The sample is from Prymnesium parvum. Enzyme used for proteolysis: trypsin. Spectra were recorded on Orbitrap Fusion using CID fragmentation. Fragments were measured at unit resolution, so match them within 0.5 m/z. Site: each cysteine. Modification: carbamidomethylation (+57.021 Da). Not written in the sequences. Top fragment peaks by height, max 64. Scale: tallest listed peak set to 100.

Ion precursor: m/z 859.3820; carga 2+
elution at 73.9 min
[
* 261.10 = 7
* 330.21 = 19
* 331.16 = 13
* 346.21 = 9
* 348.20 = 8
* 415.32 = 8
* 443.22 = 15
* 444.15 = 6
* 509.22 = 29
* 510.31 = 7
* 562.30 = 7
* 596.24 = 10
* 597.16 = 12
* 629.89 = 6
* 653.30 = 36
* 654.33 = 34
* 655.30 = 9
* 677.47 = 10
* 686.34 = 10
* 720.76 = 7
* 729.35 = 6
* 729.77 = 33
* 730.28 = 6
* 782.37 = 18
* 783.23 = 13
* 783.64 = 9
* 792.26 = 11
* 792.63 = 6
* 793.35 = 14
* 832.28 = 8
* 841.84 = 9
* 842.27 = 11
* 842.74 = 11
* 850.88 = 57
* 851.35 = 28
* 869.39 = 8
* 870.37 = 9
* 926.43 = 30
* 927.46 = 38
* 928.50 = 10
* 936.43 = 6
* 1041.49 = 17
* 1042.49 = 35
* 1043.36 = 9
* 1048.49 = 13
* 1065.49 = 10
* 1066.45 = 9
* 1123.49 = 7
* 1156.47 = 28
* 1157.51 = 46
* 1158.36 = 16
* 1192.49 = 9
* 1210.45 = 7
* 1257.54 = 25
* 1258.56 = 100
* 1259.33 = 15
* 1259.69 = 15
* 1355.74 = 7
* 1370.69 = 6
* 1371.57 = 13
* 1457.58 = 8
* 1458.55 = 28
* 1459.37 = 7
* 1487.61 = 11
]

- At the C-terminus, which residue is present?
  R (arginine).

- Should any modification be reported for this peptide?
  Negative.

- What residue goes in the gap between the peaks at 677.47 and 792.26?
  The gap is 114.79, which matches aspartate (D), residue mass 115.03.

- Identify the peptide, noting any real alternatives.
  FLSITDDGSEGSYNGR, 99%

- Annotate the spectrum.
  261.10,b2
330.21,b3-H2O
346.21,y3
348.20,b3
443.22,b4-H2O
509.22,y4
510.31,y4 isotope
562.30,b5
596.24,y5
653.30,y6
677.47,b6
729.77,y14 2+
782.37,y7
792.26,b7
850.88,parent-H2O 2+
869.39,y8
926.43,y9
936.43,b9
1041.49,y10
1065.49,b10
1156.47,y11
1257.54,y12
1370.69,y13
1457.58,y14

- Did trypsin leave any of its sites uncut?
  No missed sites.

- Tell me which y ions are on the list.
  y3, y4, y5, y6, y7, y8, y9, y10, y11, y12, y13 and y14.

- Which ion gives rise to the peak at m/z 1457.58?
  The ion observed at m/z 1457.58 is y14. It represents the last 14 residues (SITDDGSEGSYNGR), charge 1+.

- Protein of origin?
  Histidine kinase/HSP90-like ATPase domain-containing protein (AB1Y20_002618, A0AB34JB56), residues 147 to 162.